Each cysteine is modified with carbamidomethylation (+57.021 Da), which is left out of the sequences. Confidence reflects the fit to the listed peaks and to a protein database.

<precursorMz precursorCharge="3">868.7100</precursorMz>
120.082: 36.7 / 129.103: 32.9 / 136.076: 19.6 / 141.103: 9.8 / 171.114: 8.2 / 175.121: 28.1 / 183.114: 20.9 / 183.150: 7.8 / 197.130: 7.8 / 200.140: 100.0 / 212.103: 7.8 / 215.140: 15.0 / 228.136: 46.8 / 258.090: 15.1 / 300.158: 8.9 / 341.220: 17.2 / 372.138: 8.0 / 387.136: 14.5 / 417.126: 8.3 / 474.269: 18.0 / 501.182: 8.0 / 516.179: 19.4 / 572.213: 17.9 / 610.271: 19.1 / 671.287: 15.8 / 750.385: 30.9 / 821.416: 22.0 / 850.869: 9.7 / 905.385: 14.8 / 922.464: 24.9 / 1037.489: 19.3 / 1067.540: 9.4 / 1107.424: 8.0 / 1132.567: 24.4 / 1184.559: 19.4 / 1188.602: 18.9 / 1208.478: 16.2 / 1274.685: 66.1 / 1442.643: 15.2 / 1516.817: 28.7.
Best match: AYPNCEAVPCEEFDTAFEAVER [probable, 90%]
Modifications: only the fixed ones; Elemental formula: C112H162N28O40S2; Calculated monoisotopic mass: 2603.0945 Da; Backbone bonds with an ion: 9 of 21; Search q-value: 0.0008
Identified fragments:
mz,ion
120.08,Imm-F
136.08,Imm-Y
175.12,y1
300.16,internal EAV
387.14,internal PCE
474.27,y4
516.18,internal PCEE
572.21,internal PNCEA
671.29,internal PNCEAV
750.39,y6
821.42,y7
905.39,b8
922.46,y8
1037.49,y9
1184.56,y10
1442.64,y12

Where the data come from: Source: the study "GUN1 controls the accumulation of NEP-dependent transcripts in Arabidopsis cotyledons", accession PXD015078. Sample origin: Arabidopsis thaliana. The sample: strain: Col-0; genotype: wild type; material: seedlings (cotyledons); treatment: none (no lincomycin); time: 6 days after sowing; extract: soluble protein fraction. The sample was digested using trypsin. Instrument = Q Exactive.